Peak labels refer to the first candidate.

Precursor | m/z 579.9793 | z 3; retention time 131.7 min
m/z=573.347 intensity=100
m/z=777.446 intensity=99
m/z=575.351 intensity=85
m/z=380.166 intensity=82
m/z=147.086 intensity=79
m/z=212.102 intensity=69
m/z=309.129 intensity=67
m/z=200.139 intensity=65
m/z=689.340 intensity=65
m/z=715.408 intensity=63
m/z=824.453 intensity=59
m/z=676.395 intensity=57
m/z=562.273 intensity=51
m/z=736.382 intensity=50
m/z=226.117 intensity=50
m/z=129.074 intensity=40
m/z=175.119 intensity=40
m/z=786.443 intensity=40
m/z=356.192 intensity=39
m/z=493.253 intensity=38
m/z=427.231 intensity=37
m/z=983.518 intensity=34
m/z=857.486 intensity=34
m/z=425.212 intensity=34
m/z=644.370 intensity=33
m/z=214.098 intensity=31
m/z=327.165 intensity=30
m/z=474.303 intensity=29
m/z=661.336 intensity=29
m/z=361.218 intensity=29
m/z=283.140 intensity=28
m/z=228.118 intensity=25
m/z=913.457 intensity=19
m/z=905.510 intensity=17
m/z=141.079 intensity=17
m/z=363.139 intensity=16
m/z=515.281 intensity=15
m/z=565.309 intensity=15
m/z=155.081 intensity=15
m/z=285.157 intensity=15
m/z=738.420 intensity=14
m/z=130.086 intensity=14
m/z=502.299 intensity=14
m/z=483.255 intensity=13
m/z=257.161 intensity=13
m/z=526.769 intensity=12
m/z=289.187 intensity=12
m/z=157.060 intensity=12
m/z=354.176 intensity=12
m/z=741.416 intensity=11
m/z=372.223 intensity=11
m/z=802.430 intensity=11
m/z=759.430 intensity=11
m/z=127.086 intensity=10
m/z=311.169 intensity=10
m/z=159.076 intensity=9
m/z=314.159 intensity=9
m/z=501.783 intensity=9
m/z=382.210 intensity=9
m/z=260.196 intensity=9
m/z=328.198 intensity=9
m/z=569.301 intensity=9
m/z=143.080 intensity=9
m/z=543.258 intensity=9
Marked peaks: 175.119 [y1], 361.218 [y3], 474.303 [y4], 575.351 [y5], 676.395 [y6], 777.446 [y7], 905.510 [y8], 501.783 [y9^2], 715.408 [y14^2], 309.129 [b2], 380.166 [b3], 493.253 [b4], 736.382 [b7], 257.161 [y2-NH3], 759.430 [y7-H2O], 363.139 [b3-NH3], 562.273 [b5-H2O], 661.336 [b6-H2O], 283.140 [internal-GPQ], 327.165 [internal-PQT], 382.210 [internal-VGPQ]
Hits:
1. (carb)-QHALSVGPQTTTLSVR 90%
Mods: carbamylation on the N-terminus; Chemical formula: C73H124N24O25; Theoretical neutral mass: 1736.9169 Da; Precursor mass error: -0.5 ppm; Bond coverage: 11 of 15; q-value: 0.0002; Protein: Collagen alpha-1(XII) chain (COL12A1, Q99715); Protein positions: 377-392; Measured neutral mass: 1736.916 Da; Order not fixed by the main ion series: Q1-H2, S5-G7, S14-V15

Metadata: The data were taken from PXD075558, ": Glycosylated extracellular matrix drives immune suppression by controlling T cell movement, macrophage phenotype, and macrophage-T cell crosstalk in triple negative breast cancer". The sample originates from Homo sapiens. The digesting enzyme was trypsin. Measured on Q Exactive.